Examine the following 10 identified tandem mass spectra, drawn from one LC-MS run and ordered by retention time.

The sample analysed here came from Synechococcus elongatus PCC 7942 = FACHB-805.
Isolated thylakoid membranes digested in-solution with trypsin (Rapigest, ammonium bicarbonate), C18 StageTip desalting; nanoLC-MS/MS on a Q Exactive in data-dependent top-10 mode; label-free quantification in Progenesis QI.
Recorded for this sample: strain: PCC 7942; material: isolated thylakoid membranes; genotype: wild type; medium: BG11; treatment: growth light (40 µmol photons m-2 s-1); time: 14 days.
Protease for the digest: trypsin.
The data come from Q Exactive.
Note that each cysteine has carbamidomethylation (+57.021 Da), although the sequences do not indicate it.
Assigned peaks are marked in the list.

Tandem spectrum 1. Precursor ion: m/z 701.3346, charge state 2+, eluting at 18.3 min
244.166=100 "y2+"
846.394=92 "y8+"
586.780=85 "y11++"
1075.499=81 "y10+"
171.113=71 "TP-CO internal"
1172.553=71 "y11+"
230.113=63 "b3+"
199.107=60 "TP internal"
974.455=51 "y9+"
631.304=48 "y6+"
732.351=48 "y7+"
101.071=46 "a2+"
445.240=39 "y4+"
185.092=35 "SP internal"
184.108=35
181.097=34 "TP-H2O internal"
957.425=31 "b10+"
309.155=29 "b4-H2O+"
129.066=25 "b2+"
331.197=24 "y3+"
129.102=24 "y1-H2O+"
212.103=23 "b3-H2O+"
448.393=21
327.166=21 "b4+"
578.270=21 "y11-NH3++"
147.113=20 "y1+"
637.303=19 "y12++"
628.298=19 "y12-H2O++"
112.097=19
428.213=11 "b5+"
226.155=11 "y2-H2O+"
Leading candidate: GATPTQNTGENSPK
Match probability: 99%
Mods: none
Theoretical neutral mass: 1400.6532 Da
Error: +1.0 ppm
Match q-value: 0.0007
Stretches of unproven order: G1-A2, G9-E10

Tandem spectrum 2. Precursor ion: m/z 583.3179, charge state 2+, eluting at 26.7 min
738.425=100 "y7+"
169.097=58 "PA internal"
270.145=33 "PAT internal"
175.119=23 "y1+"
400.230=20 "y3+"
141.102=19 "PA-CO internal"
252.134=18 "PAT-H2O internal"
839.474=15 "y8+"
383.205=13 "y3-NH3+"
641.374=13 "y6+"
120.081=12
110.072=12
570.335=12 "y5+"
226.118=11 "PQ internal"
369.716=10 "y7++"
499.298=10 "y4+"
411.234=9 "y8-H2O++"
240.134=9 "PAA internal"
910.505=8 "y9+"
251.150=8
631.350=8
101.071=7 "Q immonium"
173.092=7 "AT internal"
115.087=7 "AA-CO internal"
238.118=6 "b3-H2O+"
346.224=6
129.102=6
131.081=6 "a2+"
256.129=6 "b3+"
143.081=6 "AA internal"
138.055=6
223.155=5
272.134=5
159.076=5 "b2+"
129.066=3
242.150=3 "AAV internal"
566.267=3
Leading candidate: ASPATPAAVPQR
Match probability: 99%
Mods: none
Theoretical neutral mass: 1164.6251 Da
Error: -3.3 ppm
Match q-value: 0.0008
Stretches of unproven order: A1-S2, P10-Q11

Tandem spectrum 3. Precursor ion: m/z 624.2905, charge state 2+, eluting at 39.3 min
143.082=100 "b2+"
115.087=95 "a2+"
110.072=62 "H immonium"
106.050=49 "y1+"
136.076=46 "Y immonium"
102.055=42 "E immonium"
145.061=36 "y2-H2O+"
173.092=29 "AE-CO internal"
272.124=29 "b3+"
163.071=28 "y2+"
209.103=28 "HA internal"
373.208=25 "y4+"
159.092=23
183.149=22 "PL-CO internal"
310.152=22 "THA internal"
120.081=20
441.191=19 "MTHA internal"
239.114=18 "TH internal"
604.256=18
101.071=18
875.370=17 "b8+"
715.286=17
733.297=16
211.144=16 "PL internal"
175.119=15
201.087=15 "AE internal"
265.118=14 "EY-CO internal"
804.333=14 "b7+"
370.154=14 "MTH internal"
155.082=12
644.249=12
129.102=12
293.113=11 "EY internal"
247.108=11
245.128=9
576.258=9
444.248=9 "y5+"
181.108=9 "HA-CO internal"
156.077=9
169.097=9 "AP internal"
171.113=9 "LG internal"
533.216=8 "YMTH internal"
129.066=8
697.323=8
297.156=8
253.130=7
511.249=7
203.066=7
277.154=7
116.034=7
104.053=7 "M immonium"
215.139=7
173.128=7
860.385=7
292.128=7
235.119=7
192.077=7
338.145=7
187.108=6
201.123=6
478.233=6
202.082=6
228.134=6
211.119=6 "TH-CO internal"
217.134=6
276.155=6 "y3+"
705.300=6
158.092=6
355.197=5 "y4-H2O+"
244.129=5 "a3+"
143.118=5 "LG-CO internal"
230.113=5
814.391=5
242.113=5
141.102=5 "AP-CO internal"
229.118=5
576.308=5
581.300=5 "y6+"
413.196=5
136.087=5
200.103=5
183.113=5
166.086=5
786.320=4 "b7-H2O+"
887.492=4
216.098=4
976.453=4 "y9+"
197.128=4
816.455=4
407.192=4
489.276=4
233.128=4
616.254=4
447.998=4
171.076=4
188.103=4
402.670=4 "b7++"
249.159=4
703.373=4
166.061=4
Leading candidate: AAEYMTHAPLGS
Match probability: 99%
Mods: none
Theoretical neutral mass: 1246.5652 Da
Error: +1.0 ppm
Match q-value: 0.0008
Stretches of unproven order: Y4-T6

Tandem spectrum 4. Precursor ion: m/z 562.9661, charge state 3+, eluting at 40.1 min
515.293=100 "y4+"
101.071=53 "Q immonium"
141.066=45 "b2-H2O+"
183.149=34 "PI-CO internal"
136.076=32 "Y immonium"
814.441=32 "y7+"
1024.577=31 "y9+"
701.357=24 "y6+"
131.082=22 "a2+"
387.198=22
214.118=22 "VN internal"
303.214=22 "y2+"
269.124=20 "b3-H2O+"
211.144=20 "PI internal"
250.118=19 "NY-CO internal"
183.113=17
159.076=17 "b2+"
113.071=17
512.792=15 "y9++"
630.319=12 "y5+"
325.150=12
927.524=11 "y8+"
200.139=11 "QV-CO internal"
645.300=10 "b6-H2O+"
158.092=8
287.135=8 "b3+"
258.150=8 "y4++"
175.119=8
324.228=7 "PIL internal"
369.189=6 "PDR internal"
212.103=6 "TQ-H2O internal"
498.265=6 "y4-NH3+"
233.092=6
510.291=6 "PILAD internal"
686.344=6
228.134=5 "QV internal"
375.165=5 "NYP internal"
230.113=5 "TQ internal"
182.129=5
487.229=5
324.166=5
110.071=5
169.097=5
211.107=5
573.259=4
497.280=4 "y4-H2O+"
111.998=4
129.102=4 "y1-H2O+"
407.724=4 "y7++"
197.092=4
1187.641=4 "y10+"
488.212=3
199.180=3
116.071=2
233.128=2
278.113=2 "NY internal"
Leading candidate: GTQVNYPILADPDRK
Match probability: 99%
Mods: none
Theoretical neutral mass: 1685.8737 Da
Error: +1.7 ppm
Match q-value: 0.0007
Stretches of unproven order: G1-T2, V4-N5, P12-D13, R14-K15

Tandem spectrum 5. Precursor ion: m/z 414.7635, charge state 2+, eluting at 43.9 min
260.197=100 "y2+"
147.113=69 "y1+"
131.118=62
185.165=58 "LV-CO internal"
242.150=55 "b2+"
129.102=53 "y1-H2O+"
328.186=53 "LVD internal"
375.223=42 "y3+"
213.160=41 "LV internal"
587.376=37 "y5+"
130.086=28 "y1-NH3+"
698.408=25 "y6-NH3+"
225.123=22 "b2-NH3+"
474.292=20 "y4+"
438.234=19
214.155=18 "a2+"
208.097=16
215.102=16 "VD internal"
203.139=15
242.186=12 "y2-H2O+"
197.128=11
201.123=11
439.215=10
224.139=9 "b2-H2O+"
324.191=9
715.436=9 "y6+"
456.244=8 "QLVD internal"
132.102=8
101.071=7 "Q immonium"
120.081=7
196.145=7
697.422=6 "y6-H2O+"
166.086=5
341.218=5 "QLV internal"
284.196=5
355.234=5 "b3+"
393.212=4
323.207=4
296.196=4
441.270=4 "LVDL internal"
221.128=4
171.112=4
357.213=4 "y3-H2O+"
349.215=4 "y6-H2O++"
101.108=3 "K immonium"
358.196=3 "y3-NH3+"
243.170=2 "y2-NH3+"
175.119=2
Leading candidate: IQLVDLK
Match probability: 99%
Mods: none
Theoretical neutral mass: 827.5117 Da
Error: +1.0 ppm
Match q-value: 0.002
Stretches of unproven order: none

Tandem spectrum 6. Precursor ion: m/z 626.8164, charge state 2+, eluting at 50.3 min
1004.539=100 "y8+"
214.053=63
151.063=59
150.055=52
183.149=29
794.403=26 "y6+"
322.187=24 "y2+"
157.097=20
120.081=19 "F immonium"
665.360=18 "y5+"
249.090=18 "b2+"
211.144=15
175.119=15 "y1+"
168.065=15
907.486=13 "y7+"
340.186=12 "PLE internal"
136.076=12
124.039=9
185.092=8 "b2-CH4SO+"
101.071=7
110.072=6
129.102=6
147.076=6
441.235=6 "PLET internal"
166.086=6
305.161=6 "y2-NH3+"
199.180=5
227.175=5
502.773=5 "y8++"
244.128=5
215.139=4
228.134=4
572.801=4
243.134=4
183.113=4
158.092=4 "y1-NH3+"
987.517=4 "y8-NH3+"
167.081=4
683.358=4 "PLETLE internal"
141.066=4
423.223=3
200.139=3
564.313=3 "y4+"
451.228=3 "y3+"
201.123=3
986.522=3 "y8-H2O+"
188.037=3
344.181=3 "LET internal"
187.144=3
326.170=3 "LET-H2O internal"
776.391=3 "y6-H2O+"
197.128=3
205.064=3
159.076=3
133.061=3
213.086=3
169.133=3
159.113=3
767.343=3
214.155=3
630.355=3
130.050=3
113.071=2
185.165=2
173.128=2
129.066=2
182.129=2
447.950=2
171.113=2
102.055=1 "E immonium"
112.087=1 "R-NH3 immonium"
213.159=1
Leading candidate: TM(ox)PLETLEFR
Match probability: 99%
Mods: oxidation on M2
Theoretical neutral mass: 1251.6169 Da
Error: +1.1 ppm
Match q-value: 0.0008
Stretches of unproven order: T1-M2

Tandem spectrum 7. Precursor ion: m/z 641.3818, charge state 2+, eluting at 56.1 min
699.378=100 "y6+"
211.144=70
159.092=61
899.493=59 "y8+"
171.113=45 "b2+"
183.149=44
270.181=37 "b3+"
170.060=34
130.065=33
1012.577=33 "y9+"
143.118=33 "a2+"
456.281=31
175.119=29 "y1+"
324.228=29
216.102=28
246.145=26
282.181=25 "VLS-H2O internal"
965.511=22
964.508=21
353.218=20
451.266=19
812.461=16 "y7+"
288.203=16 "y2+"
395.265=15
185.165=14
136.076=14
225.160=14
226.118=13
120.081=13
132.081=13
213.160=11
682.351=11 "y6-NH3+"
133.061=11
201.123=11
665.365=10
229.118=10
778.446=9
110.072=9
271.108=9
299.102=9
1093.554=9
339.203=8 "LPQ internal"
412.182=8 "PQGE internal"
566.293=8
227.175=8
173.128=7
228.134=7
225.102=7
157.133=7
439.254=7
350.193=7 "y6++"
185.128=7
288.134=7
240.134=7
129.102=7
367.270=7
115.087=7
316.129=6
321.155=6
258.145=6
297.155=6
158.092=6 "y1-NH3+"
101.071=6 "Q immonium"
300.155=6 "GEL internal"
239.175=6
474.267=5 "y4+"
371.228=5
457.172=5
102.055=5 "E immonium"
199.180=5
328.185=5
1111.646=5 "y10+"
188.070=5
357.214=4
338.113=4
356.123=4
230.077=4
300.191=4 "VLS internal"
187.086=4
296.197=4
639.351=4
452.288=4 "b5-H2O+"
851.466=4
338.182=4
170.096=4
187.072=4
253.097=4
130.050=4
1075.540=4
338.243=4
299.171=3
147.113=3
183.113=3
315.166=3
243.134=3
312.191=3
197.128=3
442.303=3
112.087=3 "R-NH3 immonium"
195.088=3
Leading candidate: GLVLSLPQGELR
Match probability: 99%
Mods: none
Theoretical neutral mass: 1280.7452 Da
Error: +3.0 ppm
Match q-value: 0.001
Stretches of unproven order: G1-L2, P7-Q8, G9-E10

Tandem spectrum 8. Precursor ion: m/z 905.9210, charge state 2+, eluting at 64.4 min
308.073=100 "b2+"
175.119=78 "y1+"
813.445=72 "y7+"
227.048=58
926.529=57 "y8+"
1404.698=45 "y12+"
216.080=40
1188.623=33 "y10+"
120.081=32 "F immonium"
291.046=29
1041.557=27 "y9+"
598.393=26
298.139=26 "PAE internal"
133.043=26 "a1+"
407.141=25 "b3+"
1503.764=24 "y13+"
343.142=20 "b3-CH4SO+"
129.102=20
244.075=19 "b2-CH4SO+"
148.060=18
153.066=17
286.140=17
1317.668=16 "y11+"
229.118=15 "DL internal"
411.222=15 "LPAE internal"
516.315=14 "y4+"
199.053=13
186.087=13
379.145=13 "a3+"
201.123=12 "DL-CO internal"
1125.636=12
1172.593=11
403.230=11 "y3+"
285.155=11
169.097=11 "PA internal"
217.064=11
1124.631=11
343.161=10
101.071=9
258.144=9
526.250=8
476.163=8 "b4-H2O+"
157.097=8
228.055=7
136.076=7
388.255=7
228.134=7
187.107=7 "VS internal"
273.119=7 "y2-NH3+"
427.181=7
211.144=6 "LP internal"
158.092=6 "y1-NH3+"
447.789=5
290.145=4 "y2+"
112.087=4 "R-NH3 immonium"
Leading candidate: CM(ox)VSEFDLPAEIIDR
Match probability: 99%
Mods: oxidation on M2
Theoretical neutral mass: 1809.8277 Da
Error: -0.2 ppm
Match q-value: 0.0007
Stretches of unproven order: C1-M2, P9-E11

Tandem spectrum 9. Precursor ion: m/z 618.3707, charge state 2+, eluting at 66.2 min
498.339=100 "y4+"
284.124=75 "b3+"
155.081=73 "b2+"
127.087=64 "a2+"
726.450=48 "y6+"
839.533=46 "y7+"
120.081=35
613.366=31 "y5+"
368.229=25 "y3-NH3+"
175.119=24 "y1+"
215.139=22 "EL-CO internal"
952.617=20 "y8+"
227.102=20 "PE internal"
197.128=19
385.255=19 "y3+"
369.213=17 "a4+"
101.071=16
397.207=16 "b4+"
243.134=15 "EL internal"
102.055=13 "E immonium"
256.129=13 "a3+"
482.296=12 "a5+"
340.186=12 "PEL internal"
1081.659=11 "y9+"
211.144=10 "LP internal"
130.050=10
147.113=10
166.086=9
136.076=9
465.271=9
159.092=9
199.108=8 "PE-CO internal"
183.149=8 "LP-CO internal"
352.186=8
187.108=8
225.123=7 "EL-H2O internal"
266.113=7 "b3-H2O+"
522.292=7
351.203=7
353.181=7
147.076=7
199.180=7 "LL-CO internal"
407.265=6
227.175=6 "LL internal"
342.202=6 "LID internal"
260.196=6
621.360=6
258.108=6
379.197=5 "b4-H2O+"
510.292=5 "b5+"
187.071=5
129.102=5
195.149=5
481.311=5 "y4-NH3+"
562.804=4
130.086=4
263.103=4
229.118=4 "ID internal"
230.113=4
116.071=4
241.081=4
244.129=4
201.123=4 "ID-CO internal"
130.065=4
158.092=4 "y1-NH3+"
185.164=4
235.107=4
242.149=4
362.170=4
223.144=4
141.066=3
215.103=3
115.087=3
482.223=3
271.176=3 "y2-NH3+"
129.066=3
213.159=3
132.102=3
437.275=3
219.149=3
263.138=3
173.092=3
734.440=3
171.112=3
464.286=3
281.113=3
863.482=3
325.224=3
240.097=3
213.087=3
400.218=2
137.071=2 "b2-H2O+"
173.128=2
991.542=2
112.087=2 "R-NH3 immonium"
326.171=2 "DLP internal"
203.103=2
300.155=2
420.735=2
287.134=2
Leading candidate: GPELLIDLPIR
Match probability: 99%
Mods: none
Theoretical neutral mass: 1234.7285 Da
Error: -1.4 ppm
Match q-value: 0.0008
Stretches of unproven order: G1-P2, P9-I10

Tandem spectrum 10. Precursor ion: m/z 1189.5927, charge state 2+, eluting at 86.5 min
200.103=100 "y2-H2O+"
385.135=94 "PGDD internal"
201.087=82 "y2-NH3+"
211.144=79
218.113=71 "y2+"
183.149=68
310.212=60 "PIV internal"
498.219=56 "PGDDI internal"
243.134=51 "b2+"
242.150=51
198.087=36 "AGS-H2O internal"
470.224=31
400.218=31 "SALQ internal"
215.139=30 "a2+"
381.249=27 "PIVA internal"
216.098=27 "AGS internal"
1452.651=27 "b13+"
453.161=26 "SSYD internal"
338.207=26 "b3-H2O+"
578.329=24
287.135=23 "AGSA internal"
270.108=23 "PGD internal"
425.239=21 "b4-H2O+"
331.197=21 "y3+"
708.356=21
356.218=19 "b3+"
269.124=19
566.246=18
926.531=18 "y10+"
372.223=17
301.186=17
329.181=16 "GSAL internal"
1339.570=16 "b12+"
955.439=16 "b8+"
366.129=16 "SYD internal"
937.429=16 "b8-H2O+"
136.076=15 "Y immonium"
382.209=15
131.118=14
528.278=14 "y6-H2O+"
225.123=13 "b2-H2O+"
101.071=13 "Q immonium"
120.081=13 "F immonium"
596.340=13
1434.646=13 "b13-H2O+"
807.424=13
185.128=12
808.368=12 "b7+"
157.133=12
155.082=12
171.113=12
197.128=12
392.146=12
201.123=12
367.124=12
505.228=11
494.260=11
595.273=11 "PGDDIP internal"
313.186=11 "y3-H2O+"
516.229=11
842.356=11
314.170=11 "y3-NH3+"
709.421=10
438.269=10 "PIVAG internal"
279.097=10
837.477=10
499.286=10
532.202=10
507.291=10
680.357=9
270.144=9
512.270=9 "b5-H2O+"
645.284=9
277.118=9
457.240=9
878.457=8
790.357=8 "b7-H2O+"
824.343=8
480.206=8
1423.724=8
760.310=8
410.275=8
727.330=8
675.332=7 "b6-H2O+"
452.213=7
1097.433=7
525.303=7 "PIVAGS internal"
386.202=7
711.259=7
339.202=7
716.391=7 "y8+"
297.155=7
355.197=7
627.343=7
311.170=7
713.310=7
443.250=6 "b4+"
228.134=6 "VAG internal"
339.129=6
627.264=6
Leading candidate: ELLSSYDFPGDDIPIVAGSALQA
Match probability: 90%
Mods: none
Theoretical neutral mass: 2377.1689 Da
Error: +0.8 ppm
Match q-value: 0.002
Stretches of unproven order: E1-L2, S5-D7, P9-D12, P14-I15, V16-A20, Q22-A23